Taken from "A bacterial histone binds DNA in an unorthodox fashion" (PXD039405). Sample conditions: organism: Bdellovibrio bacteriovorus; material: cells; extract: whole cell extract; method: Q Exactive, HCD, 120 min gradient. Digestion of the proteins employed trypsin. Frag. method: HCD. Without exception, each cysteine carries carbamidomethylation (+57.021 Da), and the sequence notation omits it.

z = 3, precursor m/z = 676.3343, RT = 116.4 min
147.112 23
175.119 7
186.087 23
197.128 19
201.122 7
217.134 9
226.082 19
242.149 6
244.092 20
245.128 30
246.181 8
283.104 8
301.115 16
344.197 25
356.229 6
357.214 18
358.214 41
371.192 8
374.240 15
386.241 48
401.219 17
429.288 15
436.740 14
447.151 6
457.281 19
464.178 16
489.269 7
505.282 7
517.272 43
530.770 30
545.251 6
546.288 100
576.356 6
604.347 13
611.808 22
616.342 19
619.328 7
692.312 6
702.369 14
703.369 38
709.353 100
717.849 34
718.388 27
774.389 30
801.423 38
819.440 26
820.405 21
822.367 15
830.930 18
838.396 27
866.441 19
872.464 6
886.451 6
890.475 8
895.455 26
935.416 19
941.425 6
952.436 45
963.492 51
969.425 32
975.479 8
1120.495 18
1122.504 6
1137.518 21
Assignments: [(147.112, "y1"), (246.181, "y2"), (374.240, "y3"), (489.269, "y4"), (546.288, "y5"), (709.353, "y6"), (838.396, "y7"), (952.436, "y8"), (1137.518, "y10"), (197.128, "b2"), (344.197, "b3"), (457.281, "b4"), (604.347, "b5"), (718.388, "b6"), (819.440, "b7"), (890.475, "b8"), (356.229, "y3-H2O"), (357.214, "y3-NH3"), (935.416, "y8-NH3"), (1120.495, "y10-NH3"), (801.423, "b7-H2O"), (872.464, "b8-H2O"), (429.288, "a4"), (576.356, "a5"), (186.087, "int. GQ"), (217.134, "int. PF-CO"), (226.082, "int. NE-H2O"), (244.092, "int. NE"), (245.128, "int. PF"), (301.115, "int. GDQ"), (358.214, "int. PFI"), (464.178, "int. NEYG"), (505.282, "int. PFIF"), (619.328, "int. PFIFN")]
Likeliest peptide: VPFIFNTAGQNEYGDQVK, very strong, 99%
Calculated mass: 2025.9796 Da
Backbone bonds with an ion: 15 of 17
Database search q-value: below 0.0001
From protein: Uncharacterized protein (Bd2359, Q6MKM9)
Protein positions: 87-104
Order not fixed by the main ion series: V1-P2, G9-Q10